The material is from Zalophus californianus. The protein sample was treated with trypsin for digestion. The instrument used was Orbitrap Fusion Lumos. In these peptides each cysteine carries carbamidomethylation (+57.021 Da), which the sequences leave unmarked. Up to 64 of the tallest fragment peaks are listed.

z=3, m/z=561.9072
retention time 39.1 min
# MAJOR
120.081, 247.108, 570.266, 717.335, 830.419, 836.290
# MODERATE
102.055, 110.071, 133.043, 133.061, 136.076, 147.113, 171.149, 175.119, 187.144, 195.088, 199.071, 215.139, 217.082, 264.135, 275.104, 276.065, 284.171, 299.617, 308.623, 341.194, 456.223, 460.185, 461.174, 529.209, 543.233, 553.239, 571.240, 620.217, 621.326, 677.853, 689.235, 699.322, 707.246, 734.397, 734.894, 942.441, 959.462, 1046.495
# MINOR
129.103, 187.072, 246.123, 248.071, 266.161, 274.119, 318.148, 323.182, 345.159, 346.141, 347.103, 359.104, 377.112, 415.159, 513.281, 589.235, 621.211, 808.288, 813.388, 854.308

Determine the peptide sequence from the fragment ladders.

Precursor neutral mass is 1682.700 Da (m/z 561.9072, charge state 3+).

y ions: C-terminus first, starting mass water plus a proton (19.018):
y1 147.113: +128.095 = K
y2 284.171: +137.058 = H
y3 341.194: +57.023 = G
y4 456.223: +115.029 = D
y5 570.266: +114.043 = N
y6 717.335: +147.069 = F
y7 830.419: +113.084 = L/I
y8 959.462: +129.043 = E
y9 1046.495: +87.033 = S
Last y -> MH+ (whole peptide): 637.21 = a gap of unknown composition

Putting the steps together: {637.21}SELFNDGHK. This is not a full sequence. L stands for leucine or isoleucine, which have the same mass.

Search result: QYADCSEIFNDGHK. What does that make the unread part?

- QYADC[+57.0215]: calculated 637.217, observed 637.21
Total: 1682.699 Da calculated, 1682.700 Da from the precursor.

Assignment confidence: secure
Peaks accounted for: 147.113 y(1)+, 284.171 y(2)+, 341.194 y(3)+, 456.223 y(4)+, 570.266 y(5)+, 717.335 y(6)+, 830.419 y(7)+, 959.462 y(8)+, 1046.495 y(9)+, 854.308 b(7)+, 129.103 y(1)-H2O+, 266.161 y(2)-H2O+, 323.182 y(3)-H2O+, 553.239 y(5)-NH3+, 699.322 y(6)-H2O+, 813.388 y(7)-NH3+, 942.441 y(8)-NH3+, 274.119 b(2)-H2O+, 275.104 b(2)-NH3+, 345.159 b(3)-H2O+, 346.141 b(3)-NH3+, 460.185 b(4)-H2O+, 461.174 b(4)-NH3+, 620.217 b(5)-H2O+, 707.246 b(6)-H2O+, 836.290 b(7)-H2O+, 264.135 a(2)+, 187.072 AD internal, 195.088 GH internal, 199.071 SE-H2O internal, 217.082 SE internal, 248.071 CS internal, 276.065 DC internal, 347.103 ADC internal, 359.104 CSE-H2O internal, 377.112 CSE internal, 102.055 imm(E), 110.071 imm(H), 120.081 imm(F), 133.043 imm(C(cam)), 136.076 imm(Y)